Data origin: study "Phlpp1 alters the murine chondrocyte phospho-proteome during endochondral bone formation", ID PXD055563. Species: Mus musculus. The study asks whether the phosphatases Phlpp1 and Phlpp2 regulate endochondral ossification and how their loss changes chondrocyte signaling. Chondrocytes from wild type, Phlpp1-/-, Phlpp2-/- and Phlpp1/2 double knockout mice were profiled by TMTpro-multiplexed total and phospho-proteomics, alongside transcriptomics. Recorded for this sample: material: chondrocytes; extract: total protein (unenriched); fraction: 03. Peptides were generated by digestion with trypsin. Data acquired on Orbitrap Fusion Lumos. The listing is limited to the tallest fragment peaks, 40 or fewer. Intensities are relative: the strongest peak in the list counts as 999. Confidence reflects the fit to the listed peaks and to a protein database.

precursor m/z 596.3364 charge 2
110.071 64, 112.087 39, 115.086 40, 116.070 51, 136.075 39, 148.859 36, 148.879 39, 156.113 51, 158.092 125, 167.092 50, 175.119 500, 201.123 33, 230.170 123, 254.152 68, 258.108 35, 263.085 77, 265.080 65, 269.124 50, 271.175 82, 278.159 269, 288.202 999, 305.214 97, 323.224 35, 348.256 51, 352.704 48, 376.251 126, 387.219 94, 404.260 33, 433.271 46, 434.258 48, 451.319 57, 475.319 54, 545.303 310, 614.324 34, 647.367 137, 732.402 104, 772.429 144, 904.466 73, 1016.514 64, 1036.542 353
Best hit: (+304.21)-AVGN(+0.98)AADIR (probable)
Modifications: a TMTpro tag on the N-terminus and deamidation on N4
Chemical formula: C44[13C]7H87N13[15N]2O17
Backbone bonds with an ion: 5 of 8
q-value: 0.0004
Marked peaks:
112.087 immonium R-NH3
158.092 y1-NH3
175.119 y1
258.108 internal N(+0.98)AA
271.175 y2-NH3
288.202 y2
305.214 whole tag
348.256 a1
376.251 b1
475.319 b2
545.303 y5
647.367 b4
904.466 b7